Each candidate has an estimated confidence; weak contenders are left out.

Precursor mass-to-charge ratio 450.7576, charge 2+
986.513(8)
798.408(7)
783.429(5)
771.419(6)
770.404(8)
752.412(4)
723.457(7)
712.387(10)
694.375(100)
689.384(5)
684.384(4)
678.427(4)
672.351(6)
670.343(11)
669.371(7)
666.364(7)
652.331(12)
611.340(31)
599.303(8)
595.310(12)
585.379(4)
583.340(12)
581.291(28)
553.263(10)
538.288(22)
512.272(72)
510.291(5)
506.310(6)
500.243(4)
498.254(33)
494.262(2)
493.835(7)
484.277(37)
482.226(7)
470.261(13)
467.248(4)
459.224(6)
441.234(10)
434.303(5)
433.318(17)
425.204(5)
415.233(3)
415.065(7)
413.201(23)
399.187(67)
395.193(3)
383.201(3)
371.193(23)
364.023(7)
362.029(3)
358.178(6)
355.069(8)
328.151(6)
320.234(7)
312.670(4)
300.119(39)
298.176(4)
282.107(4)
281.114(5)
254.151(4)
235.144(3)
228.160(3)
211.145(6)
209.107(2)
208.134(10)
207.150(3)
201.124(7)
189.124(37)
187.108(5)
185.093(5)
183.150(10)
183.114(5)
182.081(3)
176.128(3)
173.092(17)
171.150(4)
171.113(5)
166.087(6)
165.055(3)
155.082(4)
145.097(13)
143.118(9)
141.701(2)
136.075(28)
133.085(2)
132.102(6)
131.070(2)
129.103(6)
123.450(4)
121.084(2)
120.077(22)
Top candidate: LPSDVVTAV 99%
Chemical formula: C40H69N9O14 | Monoisotopic mass: 899.4964 Da | Mass error: +4.7 ppm | Explained intensity: 49% | Bond coverage: 7 of 8 | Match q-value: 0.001 | Protein match: Ornithine aminotransferase, mitochondrial (OAT, P04181) | Species: Homo sapiens | Order not fixed by the main ion series: L1-P2
Ions assigned:
171.113	y2-H2O
183.150	a2
189.124	y2
211.145	b2
282.107	internal PSD-H2O
298.176	b3
300.119	internal PSD
395.193	b4-H2O
399.187	internal PSDV
413.201	b4
484.277	a5
494.262	b5-H2O
498.254	internal PSDVV
512.272	b5
599.303	internal PSDVVT
611.340	b6
672.351	y7-H2O
694.375	b7-H2O
712.387	b7
783.429	b8

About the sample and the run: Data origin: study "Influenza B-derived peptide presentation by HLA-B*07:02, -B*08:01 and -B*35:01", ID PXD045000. In terms of species, the sample is from Homo sapiens. Experimental condition: strain: C1R.B*35:01; material: B-lymphoblastoid cells; genotype: transfected with HLA-B*35:01; treatment: uninfected; extract: HLA class I peptides immunopurified with W6/32 antibody; fraction: pool 6. Peptides analyzed as is, no protease digest. Data were collected on Q Exactive.